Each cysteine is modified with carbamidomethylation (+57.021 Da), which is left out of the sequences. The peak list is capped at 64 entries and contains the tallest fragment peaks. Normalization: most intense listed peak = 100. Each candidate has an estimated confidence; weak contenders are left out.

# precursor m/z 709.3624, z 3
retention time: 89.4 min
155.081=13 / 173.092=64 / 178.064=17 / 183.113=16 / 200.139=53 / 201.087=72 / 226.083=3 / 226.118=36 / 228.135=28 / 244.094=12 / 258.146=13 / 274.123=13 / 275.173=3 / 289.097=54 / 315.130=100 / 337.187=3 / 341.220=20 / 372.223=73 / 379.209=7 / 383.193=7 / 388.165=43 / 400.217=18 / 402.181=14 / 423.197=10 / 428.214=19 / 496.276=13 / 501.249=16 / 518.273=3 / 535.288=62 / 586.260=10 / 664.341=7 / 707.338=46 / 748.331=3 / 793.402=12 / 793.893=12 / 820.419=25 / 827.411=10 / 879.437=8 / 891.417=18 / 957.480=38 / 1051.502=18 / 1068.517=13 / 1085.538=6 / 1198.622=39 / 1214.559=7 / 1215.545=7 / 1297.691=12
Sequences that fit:
1. AENLICQVLQHLGDYPQK (0.99)
Modified residues: only the fixed ones; Molecular formula: C93H148N26O29S; Backbone bonds with an ion: 12 of 17; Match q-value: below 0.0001; Order not shown by the fragments: A1-E2, I5-Q7, G13-D14, Q17-K18
What each peak is:
ion	m/z
y(2) +QK	275.17
y(3) +P	372.22
y(4) +Y	535.29
y(6) +GD	707.34
y(7) +L	820.42
y(8) +H	957.48
y(9) +Q	1085.54
y(10) +L	1198.62
y(11) +V	1297.69
b(2) +AE	201.09
b(3) +N	315.13
b(4) +L	428.21
y(2)-NH3	258.15
y(9)-NH3	1068.52
a(2)	173.09
a(4)	400.22
internal NL-CO	200.14
internal EN-H2O	226.08
internal PQ	226.12
internal NL	228.14
internal EN	244.09
internal IC	274.12
internal CQ	289.10
internal NLI	341.22
internal LQH	379.21
internal CQV	388.17
internal ICQ	402.18
internal HLGD	423.20
internal NLIC	501.25

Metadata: Sample source (organism): Arabidopsis thaliana. Recorded for this sample: strain: Col-0; material: roots; treatment: naphthyl acetic acid; dose: 5 µM; time: 3 days after treatment (17 days growth); medium: 0.3x Murashige and Skoog, 1% sucrose, liquid; extract: anti-GFP co-immunoprecipitation of crosslinked microsomes. Protease used: trypsin. Mass spectrometer: Q Exactive.